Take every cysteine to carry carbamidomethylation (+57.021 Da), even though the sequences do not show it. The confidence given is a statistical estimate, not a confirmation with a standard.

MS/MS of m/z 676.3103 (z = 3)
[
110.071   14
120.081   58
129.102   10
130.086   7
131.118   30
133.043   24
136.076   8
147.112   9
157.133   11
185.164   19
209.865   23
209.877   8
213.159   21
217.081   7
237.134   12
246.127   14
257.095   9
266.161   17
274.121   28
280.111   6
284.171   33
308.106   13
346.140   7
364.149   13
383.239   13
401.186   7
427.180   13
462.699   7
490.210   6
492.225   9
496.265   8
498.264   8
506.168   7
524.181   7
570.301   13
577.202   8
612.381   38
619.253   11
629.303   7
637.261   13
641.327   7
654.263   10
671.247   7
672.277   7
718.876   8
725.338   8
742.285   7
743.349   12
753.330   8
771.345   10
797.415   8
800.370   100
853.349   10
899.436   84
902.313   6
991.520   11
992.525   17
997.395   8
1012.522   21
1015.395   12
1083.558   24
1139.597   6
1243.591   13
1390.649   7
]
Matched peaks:
  147.112 y(1)
  284.171 y(2)
  383.239 y(3)
  498.264 y(4)
  629.303 y(5)
  743.349 y(6)
  800.370 y(7)
  899.436 y(8)
  1012.522 y(9)
  1083.558 y(10)
  1243.591 y(11)
  1390.649 y(12)
  274.121 b(2)
  637.261 b(5)
  1015.395 b(8)
  129.102 y(1)-H2O
  130.086 y(1)-NH3
  266.161 y(2)-H2O
  725.338 y(6)-H2O
  490.210 b(4)-H2O
  619.253 b(5)-H2O
  997.395 b(8)-H2O
  246.127 a(2)
  185.164 int IV-CO
  213.159 int IV
  217.081 int SE
  237.134 int VH
  280.111 int CF-CO
  308.106 int CF
  346.140 int MDV
  364.149 int FSE
  492.225 int FCAI
  524.181 int CFSE
  110.071 imm(H)
  120.081 imm(F)
  133.043 imm(C(cam))
Top hit: ICFSEFCAIVGNMDVHK - very high
Modifications: only the fixed ones; Elemental formula: C88H135N23O26S3; Calculated monoisotopic mass: 2025.9111 Da; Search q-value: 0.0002; Source protein: Calcineurin subunit B type 1 (LOC116295216, A0A6P8HR40); Residues: 148-164; Order taken from the database: I1-C2, F3-E5

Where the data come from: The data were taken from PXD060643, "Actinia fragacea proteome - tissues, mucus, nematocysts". The analysed material came from Actinia fragacea. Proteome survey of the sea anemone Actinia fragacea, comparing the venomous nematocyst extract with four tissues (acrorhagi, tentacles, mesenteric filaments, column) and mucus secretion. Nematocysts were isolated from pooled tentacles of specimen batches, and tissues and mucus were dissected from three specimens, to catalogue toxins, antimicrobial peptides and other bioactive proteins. Recorded for this sample: extract: SDT buffer protein extract, trypsin digest. Digestion protease: trypsin. Instrument for these spectra: Q Exactive HF.